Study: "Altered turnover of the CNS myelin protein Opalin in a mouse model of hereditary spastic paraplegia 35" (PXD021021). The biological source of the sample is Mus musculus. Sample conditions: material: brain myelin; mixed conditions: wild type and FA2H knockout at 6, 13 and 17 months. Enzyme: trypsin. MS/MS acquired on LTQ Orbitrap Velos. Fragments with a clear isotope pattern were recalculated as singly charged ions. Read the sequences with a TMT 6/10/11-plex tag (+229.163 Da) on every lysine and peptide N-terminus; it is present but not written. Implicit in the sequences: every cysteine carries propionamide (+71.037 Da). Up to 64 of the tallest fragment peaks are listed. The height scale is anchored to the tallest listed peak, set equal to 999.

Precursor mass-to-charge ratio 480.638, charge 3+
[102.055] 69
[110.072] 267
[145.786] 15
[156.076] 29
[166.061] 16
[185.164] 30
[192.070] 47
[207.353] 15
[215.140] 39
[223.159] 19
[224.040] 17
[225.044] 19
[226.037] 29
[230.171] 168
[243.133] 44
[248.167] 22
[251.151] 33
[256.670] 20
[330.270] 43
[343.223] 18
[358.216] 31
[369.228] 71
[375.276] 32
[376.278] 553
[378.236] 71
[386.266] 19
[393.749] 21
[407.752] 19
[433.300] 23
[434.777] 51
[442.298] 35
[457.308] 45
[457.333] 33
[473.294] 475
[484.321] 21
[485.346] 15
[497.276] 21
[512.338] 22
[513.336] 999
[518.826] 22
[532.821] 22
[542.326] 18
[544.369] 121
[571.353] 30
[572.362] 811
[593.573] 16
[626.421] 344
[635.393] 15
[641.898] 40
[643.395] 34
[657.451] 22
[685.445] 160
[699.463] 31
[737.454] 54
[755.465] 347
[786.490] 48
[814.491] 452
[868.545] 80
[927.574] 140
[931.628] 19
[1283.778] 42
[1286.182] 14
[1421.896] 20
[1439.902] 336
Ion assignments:
y1: 376.278
y3: 626.421
y4: 755.465
y4^2+: 378.236
y5: 868.545
y5^2+: 434.777
b3: 473.294
b4: 572.362
b5: 685.445
b6: 814.491
b8^2+: 532.821
y4-H2O: 737.454
y4-H2O^2+: 369.228
a4: 544.369
a5: 657.451
precursor: 1439.902
internal LE-CO: 215.140
internal HI-CO: 223.159
internal LE: 243.133
internal HI: 251.151
Imm-E: 102.055
Imm-H: 110.072
whole tag: 230.171
Top candidate: ATAVLEHIK - 55%; ATAVLEIHK - 40%
Neutral mass: 1438.892 Da